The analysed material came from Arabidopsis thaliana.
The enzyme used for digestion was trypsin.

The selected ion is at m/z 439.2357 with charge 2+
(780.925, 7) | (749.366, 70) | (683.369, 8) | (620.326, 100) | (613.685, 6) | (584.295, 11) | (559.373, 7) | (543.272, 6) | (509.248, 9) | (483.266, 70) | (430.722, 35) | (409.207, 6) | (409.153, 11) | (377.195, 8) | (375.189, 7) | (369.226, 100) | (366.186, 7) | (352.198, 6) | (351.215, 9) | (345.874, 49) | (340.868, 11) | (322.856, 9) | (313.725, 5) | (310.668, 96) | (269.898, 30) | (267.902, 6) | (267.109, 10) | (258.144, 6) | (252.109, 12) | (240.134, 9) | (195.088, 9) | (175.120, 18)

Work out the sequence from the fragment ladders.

Neutral precursor mass: 876.457 Da, from m/z 439.2357 at charge 2+.

y ions: C-terminus first, starting mass water plus a proton (19.018):
y1 175.120: +156.102 = R
y3 369.226: +194.106 = a mass that would fit P + P
y4 483.266: +114.040 = N
y5 620.326: +137.060 = H
y6 749.366: +129.040 = E
Between the last y ion and the whole peptide (MH+): 128.10 = K

The b ladder begins at 1.007 (a proton) and is read from the N-terminus:
b2 258.144: +257.137 = tentatively E + K, or R + T, order unknown
b4 509.248: +251.104 = tentatively H + N, order unknown
From the last b ion to the whole peptide (MH+ - H2O): 350.21 = a stretch of undetermined residues

Partial sequence: KEHN[194.106]R.

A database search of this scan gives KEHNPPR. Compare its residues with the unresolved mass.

PP accounts for the 194.106 gap (calc. 194.106).
Total: 876.457 Da calculated, 876.457 Da from the precursor.

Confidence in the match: 99%
Matched peaks: y1 175.12, b2-H2O 240.13, int HN 252.11, b2 258.14, int EH 267.11, y5++ 310.67, y3-H2O 351.22, y3-NH3 352.20, y6-H2O++ 366.19, y3 369.23, y6++ 375.19, b3-H2O 377.20, prec-NH3++ 430.72, y4 483.27, b4 509.25, y5 620.33, y6 749.37